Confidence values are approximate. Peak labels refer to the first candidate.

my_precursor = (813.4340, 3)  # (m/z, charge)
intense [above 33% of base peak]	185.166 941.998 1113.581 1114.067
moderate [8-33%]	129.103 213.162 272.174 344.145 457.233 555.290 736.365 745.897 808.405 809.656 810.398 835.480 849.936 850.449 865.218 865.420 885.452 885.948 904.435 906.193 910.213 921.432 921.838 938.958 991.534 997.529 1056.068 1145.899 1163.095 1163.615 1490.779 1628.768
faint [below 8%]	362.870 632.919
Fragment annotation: y(7) at 835.480 | y(13) at 1490.779 | y(13)^2 at 745.897 | y(15)^2 at 849.936 | y(16)^2 at 885.452 | y(17)^2 at 941.998 | y(18)^2 at 991.534 | y(19)^2 at 1056.068 | y(20)^2 at 1113.581 | y(21)^2 at 1163.095 | b(2) at 213.162 | b(4) at 457.233 | y(1)-18 at 129.103 | b(14)-17^2 at 736.365 | a(2) at 185.166 | int. VDE at 344.145 | y(16)^2 M+1 at 885.948
Top candidate: IVDEVLAAHPQSVEDFRAGKEK (confidence 90%)
Mods: none | Theoretical neutral mass: 2437.2601 Da | Explained intensity: 53%

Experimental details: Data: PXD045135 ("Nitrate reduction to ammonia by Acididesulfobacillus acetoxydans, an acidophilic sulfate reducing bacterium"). Material from Acididesulfobacillus acetoxydans was analysed. The proteins were cleaved with trypsin. Fragmentation was carried out by HCD, with Orbitrap Exploris 480 as the instrument.